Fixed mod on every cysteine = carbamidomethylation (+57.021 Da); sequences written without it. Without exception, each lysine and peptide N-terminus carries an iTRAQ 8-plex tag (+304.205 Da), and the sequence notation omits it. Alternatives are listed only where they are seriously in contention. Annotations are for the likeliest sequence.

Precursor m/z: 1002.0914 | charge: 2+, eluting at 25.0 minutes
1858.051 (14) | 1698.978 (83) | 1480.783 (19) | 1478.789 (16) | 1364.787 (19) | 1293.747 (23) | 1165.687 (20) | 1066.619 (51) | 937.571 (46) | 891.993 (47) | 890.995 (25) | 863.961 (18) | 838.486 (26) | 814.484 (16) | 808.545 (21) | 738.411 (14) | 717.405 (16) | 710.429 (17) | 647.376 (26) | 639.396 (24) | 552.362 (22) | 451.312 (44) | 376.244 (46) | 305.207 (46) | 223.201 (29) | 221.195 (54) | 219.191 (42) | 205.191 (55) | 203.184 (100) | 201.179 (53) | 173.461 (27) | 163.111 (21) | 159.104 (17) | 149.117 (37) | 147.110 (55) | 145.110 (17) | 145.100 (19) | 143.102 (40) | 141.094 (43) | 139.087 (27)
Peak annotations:
* 451.312 = y1
* 552.362 = y2
* 639.396 = y3
* 710.429 = y4
* 838.486 = y6
* 937.571 = y7
* 814.484 = y10^2
* 376.244 = b1
* 808.545 = b2
* 1066.619 = b4
* 1165.687 = b5
* 1293.747 = b7
* 647.376 = b7^2
* 1364.787 = b8
* 717.405 = b9-H2O^2
Possible peptides:
* AKEEVGAASTK (very high, 99%)
Mods: only the fixed ones | Formula: C66[13C]21H151N22[15N]3O27 | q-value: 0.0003 | Source protein: Triadin (TRDN, A0A4X1TLS9) | Location: 427-437 | Taxon: Sus scrofa | Measured neutral mass: 2002.168 Da

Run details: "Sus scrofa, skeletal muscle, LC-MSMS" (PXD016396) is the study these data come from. Material from Sus scrofa domesticus was analysed. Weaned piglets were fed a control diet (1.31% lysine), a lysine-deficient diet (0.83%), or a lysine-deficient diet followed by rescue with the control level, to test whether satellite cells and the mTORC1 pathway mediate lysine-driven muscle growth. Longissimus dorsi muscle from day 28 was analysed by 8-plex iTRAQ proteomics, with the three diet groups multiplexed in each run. Protease used: trypsin. The peptide ions were fragmented by HCD; the mass spectrometer was Orbitrap Fusion.